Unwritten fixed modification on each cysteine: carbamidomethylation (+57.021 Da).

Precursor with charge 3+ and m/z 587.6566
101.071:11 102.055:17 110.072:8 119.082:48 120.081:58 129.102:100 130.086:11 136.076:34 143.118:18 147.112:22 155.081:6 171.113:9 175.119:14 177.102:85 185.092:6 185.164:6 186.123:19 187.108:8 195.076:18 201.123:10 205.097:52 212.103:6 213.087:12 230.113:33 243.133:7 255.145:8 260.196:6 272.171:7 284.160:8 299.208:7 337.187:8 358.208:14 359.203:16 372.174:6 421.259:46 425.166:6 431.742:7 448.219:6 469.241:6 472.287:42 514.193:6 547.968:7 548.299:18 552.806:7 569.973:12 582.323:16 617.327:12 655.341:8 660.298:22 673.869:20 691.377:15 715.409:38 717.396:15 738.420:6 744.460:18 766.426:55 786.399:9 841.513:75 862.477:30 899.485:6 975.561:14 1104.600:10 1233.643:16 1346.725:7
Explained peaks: 120.081 -> Imm-F | 766.426 -> y13(2+) | 472.287 -> y4 | 715.409 -> y6 | 230.113 -> b2 | 862.477 -> y7 | 673.869 -> y11(2+) | 102.055 -> Imm-E | 1233.643 -> y10 | 359.203 -> y3 | 358.208 -> y6(2+) | 175.119 -> y1 | 975.561 -> y8 | 213.087 -> b2-17 | 617.327 -> y10(2+) | 101.071 -> Imm-Q | 1104.600 -> y9 | 786.399 -> b7 | 255.145 -> y2-17 | 272.171 -> y2 | 1346.725 -> y11 | 431.742 -> y7(2+) | 552.806 -> y9(2+) | 299.208 -> internal GKI | 899.485 -> b8 | 212.103 -> b2-18 | 372.174 -> internal IEE
Peptide: TQGKIEELFKDLSPR
Match confidence: very high
Mods: none | Molecular formula: C78H129N21O25 | Theoretical neutral mass: 1759.9468 Da | Error: +0.6 ppm | Explained intensity: 38% | Bond coverage: 11 of 14 | Residues whose order the peaks leave open: T1-Q2, G3-K4, K10-D11

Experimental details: enzyme=trypsin. Acquisition was done on Q Exactive HF-X.